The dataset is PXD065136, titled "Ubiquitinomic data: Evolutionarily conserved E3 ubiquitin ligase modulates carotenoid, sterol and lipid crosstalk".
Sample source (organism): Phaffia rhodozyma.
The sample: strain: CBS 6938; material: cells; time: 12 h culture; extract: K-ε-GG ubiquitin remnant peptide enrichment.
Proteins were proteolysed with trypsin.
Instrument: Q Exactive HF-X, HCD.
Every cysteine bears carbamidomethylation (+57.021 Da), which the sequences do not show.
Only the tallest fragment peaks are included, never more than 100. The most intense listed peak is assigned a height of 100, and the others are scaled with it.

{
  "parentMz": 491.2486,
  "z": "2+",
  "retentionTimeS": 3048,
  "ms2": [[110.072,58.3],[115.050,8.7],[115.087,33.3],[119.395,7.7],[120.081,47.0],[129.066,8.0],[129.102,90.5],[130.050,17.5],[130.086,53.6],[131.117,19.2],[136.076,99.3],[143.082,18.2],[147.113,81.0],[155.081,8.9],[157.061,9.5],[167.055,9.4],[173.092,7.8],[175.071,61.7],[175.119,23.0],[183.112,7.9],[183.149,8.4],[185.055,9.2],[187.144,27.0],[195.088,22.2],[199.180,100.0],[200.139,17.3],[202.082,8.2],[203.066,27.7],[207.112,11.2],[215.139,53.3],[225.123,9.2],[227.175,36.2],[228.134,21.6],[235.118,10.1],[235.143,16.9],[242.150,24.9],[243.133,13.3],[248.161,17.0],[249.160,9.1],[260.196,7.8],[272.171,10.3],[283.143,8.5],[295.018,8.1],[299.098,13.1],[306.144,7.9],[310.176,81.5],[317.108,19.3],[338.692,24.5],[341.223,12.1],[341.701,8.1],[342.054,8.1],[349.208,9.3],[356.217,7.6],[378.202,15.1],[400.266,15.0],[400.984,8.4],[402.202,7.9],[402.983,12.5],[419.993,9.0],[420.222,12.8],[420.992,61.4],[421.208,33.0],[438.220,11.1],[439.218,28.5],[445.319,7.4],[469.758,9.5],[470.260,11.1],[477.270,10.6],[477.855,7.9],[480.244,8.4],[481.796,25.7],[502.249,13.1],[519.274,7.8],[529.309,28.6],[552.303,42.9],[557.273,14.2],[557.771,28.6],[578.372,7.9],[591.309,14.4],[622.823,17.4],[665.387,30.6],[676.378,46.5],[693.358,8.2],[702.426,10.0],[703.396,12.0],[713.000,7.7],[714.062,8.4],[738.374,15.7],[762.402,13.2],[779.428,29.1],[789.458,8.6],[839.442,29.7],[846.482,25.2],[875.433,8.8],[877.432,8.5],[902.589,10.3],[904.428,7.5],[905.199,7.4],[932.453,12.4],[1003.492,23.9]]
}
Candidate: DSNLLEYK - 99%
Elemental formula: C43H68N10O16; Calculated mass: 980.4815 Da; Precursor error: +1.2 ppm; Share of listed intensity explained: 34%; Taxon: Phaffia rhodozyma
Explained peaks: y1-18 at 129.10; y1-17 at 130.09; imm. Y at 136.08; y1 at 147.11; a2 at 175.07; b2-18 at 185.06; b2 at 203.07; b3-18 at 299.10; y2 at 310.18; b3 at 317.11; internal LLE at 356.22; y3-18 at 421.21; y3 at 439.22; internal NLLE at 470.26; y4 at 552.30; y5 at 665.39; y6-17 at 762.40; y6 at 779.43